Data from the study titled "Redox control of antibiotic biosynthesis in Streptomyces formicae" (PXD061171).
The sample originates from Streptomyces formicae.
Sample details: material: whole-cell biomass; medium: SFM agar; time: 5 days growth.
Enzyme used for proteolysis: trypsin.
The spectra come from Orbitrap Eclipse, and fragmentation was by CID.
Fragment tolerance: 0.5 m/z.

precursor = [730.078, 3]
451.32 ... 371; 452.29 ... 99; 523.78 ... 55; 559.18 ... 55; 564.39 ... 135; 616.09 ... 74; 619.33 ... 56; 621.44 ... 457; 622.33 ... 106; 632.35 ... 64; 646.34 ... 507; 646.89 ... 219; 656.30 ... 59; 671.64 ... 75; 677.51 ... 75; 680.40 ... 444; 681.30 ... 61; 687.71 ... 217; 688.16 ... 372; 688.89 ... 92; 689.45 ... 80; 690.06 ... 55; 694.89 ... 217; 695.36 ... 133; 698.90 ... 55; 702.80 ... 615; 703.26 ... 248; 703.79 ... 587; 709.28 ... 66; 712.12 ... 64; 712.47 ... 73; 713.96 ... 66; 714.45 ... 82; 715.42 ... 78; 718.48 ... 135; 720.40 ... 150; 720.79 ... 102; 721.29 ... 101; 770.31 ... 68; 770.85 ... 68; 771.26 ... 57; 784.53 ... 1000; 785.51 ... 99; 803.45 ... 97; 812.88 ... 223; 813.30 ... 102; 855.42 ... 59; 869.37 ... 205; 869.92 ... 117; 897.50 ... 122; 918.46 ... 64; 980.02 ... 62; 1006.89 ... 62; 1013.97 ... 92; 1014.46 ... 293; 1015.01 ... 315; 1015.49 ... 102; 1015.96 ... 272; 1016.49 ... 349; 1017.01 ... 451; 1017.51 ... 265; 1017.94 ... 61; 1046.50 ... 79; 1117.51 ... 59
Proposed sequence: (+304.21)-RC(+57.02)WINQEIYGIK(+304.21), probability 0.90
Modified residues: a TMTpro tag on the N-terminus, carbamidomethylation on C2 and a TMTpro tag on K12
Explained intensity: 25%
Cleavages seen: 5 of 11
From protein: phosphoserine phosphatase (KY5_1404c, A0A291Q491)
Residues the ladder does not order: R1-E7
Annotation:
451.32 ... 371 y1; 452.29 ... 99 y1 iso1; 523.78 ... 55 unassigned; 559.18 ... 55 unassigned; 564.39 ... 135 y2; 616.09 ... 74 unassigned; 619.33 ... 56 unassigned; 621.44 ... 457 y3; 622.33 ... 106 y3 iso1; 632.35 ... 64 unassigned; 646.34 ... 507 b7++; 646.89 ... 219 unassigned; 656.30 ... 59 unassigned; 671.64 ... 75 unassigned; 677.51 ... 75 unassigned; 680.40 ... 444 unassigned; 681.30 ... 61 unassigned; 687.71 ... 217 unassigned; 688.16 ... 372 unassigned; 688.89 ... 92 unassigned; 689.45 ... 80 unassigned; 690.06 ... 55 unassigned; 694.89 ... 217 unassigned; 695.36 ... 133 unassigned; 698.90 ... 55 unassigned; 702.80 ... 615 b8++; 703.26 ... 248 unassigned; 703.79 ... 587 unassigned; 709.28 ... 66 unassigned; 712.12 ... 64 unassigned; 712.47 ... 73 unassigned; 713.96 ... 66 unassigned; 714.45 ... 82 unassigned; 715.42 ... 78 unassigned; 718.48 ... 135 unassigned; 720.40 ... 150 unassigned; 720.79 ... 102 unassigned; 721.29 ... 101 unassigned; 770.31 ... 68 unassigned; 770.85 ... 68 unassigned; 771.26 ... 57 unassigned; 784.53 ... 1000 unassigned; 785.51 ... 99 unassigned; 803.45 ... 97 unassigned; 812.88 ... 223 b10++; 813.30 ... 102 unassigned; 855.42 ... 59 unassigned; 869.37 ... 205 b11++; 869.92 ... 117 unassigned; 897.50 ... 122 y5; 918.46 ... 64 unassigned; 980.02 ... 62 unassigned; 1006.89 ... 62 unassigned; 1013.97 ... 92 unassigned; 1014.46 ... 293 unassigned; 1015.01 ... 315 unassigned; 1015.49 ... 102 unassigned; 1015.96 ... 272 unassigned; 1016.49 ... 349 unassigned; 1017.01 ... 451 unassigned; 1017.51 ... 265 unassigned; 1017.94 ... 61 unassigned; 1046.50 ... 79 unassigned; 1117.51 ... 59 unassigned